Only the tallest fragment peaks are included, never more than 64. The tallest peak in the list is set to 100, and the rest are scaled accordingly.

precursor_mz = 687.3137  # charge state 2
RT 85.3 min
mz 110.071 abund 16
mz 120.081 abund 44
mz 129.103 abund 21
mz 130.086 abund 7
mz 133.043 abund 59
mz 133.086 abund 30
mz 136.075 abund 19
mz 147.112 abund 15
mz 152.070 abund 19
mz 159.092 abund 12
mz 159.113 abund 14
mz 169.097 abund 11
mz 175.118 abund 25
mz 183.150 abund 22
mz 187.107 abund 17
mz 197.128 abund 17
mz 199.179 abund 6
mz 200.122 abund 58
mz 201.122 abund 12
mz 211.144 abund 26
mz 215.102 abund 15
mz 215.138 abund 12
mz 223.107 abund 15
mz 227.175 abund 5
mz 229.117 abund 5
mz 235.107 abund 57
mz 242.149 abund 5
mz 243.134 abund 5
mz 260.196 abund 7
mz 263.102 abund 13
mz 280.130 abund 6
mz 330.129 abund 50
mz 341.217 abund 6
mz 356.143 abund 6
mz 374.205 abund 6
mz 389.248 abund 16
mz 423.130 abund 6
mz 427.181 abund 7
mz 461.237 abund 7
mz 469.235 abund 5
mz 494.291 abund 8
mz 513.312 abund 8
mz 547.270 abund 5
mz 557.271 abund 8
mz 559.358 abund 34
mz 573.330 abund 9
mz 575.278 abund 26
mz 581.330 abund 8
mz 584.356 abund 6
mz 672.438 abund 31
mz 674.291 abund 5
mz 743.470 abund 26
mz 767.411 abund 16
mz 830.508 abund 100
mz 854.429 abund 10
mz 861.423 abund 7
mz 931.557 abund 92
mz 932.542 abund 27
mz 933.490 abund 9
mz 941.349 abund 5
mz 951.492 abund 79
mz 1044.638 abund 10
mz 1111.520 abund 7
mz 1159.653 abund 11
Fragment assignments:
120.081  immonium F
129.103  y1-H2O
130.086  y1-NH3
133.043  immonium C(cam)
147.112  y1
159.092  immonium W
235.107  a2
260.196  y2
263.102  b2
423.130  b3
494.291  y4
581.330  y5
767.411  y6
854.429  y7
933.490  y8-H2O
951.492  y8
1111.520  y9
Best hit: DFC[Carbamidomethyl]PSWSSFLK
Reliability: confident
Mods: carbamidomethylation on C3
Monoisotopic mass: 1372.6122 Da
Explained intensity: 30%
Stretches of unproven order: D1-F2, S8-F9
Apparently also in the isolation window: VDDLTSALGILTR/2 at m/z 687.39, with y1 175.118, b2 215.102, b3 330.129, y3 389.248, y5 559.358, y6 672.438, y7 743.470, y8 830.508, y9 931.557, y10 1044.638

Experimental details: Sampled organism(s): Apis mellifera. Nurse bee antennae homogenized in liquid nitrogen, urea/thiourea/CHAPS lysis, trypsin digestion, high pH reversed-phase fractionation into 7 fractions; nano-LC-MS/MS on Q Exactive HF with EASY-nLC 1200; label-free quantification in PEAKS. The protease here was trypsin.